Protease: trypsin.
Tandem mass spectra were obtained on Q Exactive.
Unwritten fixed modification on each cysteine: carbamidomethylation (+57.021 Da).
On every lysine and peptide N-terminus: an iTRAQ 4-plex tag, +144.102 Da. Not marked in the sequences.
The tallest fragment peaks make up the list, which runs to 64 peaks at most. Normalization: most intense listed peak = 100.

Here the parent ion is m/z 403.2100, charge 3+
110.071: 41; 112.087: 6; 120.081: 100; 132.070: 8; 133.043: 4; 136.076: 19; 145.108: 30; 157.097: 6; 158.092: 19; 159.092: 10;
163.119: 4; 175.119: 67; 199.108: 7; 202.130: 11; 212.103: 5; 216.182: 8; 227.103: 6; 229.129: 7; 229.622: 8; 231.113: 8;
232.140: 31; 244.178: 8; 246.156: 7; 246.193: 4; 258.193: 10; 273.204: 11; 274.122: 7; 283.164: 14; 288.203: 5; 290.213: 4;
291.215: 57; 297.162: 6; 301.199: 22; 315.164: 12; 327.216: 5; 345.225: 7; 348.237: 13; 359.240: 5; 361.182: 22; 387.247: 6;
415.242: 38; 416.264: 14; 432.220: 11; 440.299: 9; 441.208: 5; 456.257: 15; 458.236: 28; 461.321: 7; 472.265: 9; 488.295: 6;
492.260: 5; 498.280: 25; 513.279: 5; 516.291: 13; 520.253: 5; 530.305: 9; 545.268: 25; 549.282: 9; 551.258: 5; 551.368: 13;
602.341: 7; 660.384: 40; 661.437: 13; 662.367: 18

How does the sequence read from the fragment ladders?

In neutral form, the 3+ precursor at m/z 403.2100 has a mass of 1206.608 Da.

y ladder (C-terminus first), start = water + proton (19.018):
y1 175.119: +156.101 = R
y2 232.140: +57.021 = G
y3 361.182: +129.042 = E
y4 458.236: +97.054 = P
y5 545.268: +87.032 = S
Step from the final y ion to the whole peptide (MH+): 662.35 = a gap that this step does not resolve

b series read N-terminus first; origin at a proton (1.007):
b1 202.130: +201.123 = G with the terminal +144.10
b2 301.199: +99.069 = V
b3 415.242: +114.043 = N
b4 516.291: +101.049 = T

b 516.291 plus y 545.268 differs from the neutral mass plus two protons by 147.06 = F

The assignment is GVNTFSPEGR, and calculation gives its mass as 1206.611 Da.

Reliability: almost certain
Identified fragments:
175.12 → y(1)
232.14 → y(2)
361.18 → y(3)
458.24 → y(4)
229.62 → y(4)^2
545.27 → y(5)
202.13 → b(1)
301.20 → b(2)
415.24 → b(3)
516.29 → b(4)
158.09 → y(1)-17
441.21 → y(4)-17
498.28 → b(4)-18
273.20 → a(2)
387.25 → a(3)
488.30 → a(4)
199.11 → internal PE-28
227.10 → internal PE
315.16 → internal VNT
112.09 → Imm-R-17
120.08 → Imm-F
145.11 → intact tag